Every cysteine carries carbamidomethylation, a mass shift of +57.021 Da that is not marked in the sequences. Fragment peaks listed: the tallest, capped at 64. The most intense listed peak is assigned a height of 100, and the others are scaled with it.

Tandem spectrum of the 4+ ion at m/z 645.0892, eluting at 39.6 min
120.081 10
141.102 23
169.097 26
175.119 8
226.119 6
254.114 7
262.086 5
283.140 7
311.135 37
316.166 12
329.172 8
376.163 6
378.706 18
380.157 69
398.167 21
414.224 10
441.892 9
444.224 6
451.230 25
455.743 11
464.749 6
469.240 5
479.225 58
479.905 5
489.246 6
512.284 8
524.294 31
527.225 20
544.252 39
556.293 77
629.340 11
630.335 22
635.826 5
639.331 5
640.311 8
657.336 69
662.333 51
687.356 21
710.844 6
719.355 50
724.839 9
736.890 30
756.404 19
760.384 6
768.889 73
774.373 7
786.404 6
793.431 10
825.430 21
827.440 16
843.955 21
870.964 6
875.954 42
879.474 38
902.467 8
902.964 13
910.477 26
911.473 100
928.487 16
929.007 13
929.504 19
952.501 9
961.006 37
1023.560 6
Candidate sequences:
* PAFGGNIVATIVNPDHRPQM(+15.99)ATVR - 95%
Mods: oxidation on M20 | Molecular formula: C112H181N35O33S | Calculated monoisotopic mass: 2576.3282 Da | Precursor error: -0.2 ppm | Matched intensity: 75% | Bonds covered: 12 of 23 | Stretches of unproven order: P1-A2, G4-N6, P14-D15, H16-V23
Peak annotations:
imm F: 120.081
a2: 141.102
b2: 169.097
y1: 175.119
internal-PQ: 226.119
b3: 316.166
internal-FGGN: 376.163
y11+++: 441.892
y12+++: 479.905
y9-CH4SO++: 524.294
b6-NH3: 527.225
b6: 544.252
y9++: 556.293
a7: 629.340
y11-CH4SO++: 630.335
b7-H2O: 639.331
b7-NH3: 640.311
b7: 657.336
y11++: 662.333
y12-CH4SO++: 687.356
y12-NH3++: 710.844
y12++: 719.355
y13-CH4SO++: 736.890
b8: 756.404
y13++: 768.889
y14-CH4SO++: 793.431
y14++: 825.430
b9: 827.440
y15-CH4SO++: 843.955
y15++: 875.954
y16-CH4SO++: 879.474
y16-H2O++: 902.467
y16-NH3++: 902.964
b10-H2O: 910.477
y16++: 911.473
b10: 928.487
y17-CH4SO++: 929.007
y17-CH4SO++ isotope: 929.504
y17-NH3++: 952.501
y17++: 961.006
b11-H2O: 1023.560

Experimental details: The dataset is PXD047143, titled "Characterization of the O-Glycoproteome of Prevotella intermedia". Source organism: Prevotella intermedia ATCC 25611 = DSM 20706. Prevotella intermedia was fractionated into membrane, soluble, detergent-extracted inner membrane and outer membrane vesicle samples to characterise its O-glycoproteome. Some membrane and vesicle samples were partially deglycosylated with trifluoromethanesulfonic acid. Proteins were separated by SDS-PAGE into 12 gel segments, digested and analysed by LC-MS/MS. Recorded for this sample: strain: ATCC 25611. The proteins had been digested by trypsin. Acquisition instrument: Orbitrap Fusion Lumos.